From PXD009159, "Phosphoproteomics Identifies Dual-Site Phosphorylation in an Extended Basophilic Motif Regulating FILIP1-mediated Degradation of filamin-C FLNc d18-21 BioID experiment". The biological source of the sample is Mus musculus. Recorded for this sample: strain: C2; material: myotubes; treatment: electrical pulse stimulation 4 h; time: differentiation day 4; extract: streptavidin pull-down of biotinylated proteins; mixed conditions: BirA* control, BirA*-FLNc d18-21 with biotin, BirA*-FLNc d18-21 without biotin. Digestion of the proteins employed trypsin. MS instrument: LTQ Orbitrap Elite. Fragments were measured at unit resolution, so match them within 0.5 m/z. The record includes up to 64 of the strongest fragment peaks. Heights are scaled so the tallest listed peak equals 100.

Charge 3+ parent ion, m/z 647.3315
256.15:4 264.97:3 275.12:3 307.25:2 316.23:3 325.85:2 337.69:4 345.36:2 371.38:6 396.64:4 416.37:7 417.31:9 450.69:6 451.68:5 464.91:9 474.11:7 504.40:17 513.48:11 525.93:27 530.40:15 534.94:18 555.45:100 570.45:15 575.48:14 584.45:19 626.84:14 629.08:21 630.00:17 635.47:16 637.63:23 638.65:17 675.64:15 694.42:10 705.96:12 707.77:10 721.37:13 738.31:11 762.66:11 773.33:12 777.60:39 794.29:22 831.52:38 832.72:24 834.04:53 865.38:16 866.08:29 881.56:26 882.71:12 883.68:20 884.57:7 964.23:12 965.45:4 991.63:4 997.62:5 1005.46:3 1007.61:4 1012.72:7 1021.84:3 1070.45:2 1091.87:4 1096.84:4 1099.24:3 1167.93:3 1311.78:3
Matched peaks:
y2 +MR(+10) 316.23
y3 +T 417.31
y4 +L 530.40
y6 +NE 773.33
y10++ 555.45
y13++ +DR(+10)Y 777.60
y14++ +L 834.04
y15++ +V 883.68
b7 831.52
b7++ 416.37
b8++ +P 464.91
b9++ +P 513.48
b11++ +AA 584.45
b13++ +NE 705.96
b14++ +L 762.66
b3-H2O 256.15
b9-H2O 1007.61
b9-H2O++ 504.40
b11-H2O++ 575.48
Leading candidate: SSVLDR(+10)YPPAANELTMR(+10) (99%)
Monoisotopic mass: 1938.9736 Da
Mass error: -0.5 ppm
Backbone bonds with an ion: 10 of 16
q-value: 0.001
Protein's organism: Mus musculus
Order taken from the database: D5-Y7, N12-E13, M16-R17